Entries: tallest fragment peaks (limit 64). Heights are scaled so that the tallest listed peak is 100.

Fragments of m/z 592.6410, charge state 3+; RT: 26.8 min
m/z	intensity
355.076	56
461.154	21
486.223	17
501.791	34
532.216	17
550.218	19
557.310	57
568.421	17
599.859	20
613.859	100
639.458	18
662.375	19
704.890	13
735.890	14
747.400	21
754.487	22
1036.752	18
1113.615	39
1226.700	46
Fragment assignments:
m/z 613.859: b11(2+)
m/z 557.310: b10(2+)
m/z 1226.700: b11
m/z 1113.615: b10
m/z 754.487: b7
m/z 550.218: y5
m/z 662.375: b12(2+)
m/z 639.458: b6
m/z 568.421: b5
m/z 532.216: y5-18
m/z 486.223: y5-64
m/z 735.890: b13(2+)
Match: KKVVIADC(pam)GQLPM(ox)SEA
Match confidence: less likely
Precursor neutral mass: 1774.901 Da

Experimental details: Species sampled: Arabidopsis thaliana. Sample conditions: strain: Col-0; time: 2.5 weeks growth; medium: soil, 16 hour photoperiod. Peptides were produced with trypsin as the protease. Which instrument? Q Exactive.